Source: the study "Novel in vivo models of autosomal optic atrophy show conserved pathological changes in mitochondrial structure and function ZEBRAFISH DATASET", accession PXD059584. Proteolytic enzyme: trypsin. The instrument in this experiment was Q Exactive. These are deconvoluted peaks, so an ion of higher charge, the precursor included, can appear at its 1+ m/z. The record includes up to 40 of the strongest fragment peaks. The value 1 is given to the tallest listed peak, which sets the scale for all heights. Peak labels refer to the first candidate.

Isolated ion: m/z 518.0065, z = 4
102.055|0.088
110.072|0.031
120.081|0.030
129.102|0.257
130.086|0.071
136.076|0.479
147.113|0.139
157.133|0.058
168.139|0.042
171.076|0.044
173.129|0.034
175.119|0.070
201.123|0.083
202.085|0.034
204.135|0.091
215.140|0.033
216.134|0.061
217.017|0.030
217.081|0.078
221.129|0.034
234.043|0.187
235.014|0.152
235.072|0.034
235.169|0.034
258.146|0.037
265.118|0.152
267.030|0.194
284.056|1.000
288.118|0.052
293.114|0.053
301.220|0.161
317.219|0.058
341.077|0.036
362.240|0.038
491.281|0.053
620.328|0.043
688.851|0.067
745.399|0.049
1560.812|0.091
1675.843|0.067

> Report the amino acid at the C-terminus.
Lysine, K.

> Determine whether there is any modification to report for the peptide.
None to report.

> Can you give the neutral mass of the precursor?
With 1.00728 as the proton mass, (m/z − 1.00728) × 4 = 2067.997 Da.

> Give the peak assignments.
147.113 = y1 +K; 362.240 = y3 +SK; 491.281 = y4 +E; 620.328 = y5 +E; 688.851 = y11++; 745.399 = y12++ +I; 1560.812 = y13 +A; 1675.843 = y14 +D; 293.114 = b2 +YE; 129.102 = y1-H2O; 130.086 = y1-NH3; 265.118 = a2; 288.118 = internal-TDA; 102.055 = immonium E; 136.076 = immonium Y

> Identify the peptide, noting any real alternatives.
YETDAIQRTEELEESKK
Confidence: very high

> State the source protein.
Myosin heavy chain, fast skeletal muscle (zgc:66156, A0AB32TF38), residues 1378 to 1394 (shared; other genes: 9).

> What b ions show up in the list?
b2.

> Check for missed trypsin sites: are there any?
After R8 and K16; 2 in total.